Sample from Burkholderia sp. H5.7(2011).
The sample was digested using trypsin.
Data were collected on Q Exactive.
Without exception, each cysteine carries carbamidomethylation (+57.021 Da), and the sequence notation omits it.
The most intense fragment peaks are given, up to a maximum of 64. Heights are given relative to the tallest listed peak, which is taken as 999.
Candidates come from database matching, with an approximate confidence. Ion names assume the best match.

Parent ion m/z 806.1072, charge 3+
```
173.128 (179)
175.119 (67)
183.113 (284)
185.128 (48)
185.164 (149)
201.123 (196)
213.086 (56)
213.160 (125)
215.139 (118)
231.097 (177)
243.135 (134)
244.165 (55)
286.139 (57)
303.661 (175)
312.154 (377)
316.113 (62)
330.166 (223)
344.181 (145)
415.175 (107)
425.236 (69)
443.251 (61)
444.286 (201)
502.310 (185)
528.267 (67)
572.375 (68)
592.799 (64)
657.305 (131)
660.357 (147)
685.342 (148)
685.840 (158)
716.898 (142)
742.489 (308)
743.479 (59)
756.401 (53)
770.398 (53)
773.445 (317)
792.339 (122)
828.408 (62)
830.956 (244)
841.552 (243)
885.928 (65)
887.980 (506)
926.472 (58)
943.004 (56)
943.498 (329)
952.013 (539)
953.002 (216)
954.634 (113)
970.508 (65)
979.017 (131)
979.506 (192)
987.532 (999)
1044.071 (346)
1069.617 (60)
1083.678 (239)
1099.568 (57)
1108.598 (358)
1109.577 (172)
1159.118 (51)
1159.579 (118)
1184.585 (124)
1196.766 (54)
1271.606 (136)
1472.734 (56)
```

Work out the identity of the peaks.
987.53: y17 2+; 952.01: y16 2+; 887.98: y15 2+; 312.15: b3-H2O; 1108.60: y19 2+; 1044.07: y18 2+; 943.50: y16-NH3 2+; 773.45: y6; 183.11: b2-H2O; 830.96: y14 2+; 330.17: b3; 201.12: b2; 502.31: y4; 173.13: a2; 231.10: int TE; 660.36: y11 2+; 344.18: int TEL; 716.90: y12 2+; 243.14: int EL; 979.02: y17-NH3 2+; 215.14: int EL-CO; 425.24: b4-H2O; 175.12: y1; 443.25: b4; 943.00: y16-H2O 2+; 213.09: int TE-H2O; 1159.12: y20 2+; 185.13: int LA

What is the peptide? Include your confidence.
VTELAQNDLLAAYQLRDKQAR (99%)
Another precursor seems to contribute: VGEEIEIVGIKPTVK [z=2] - 286.14: b3; 528.27: b5; 572.38: y5; 657.31: b6; 770.40: b7; 841.55: y8; 954.63: y9; 1083.68: y10; 1196.77: y11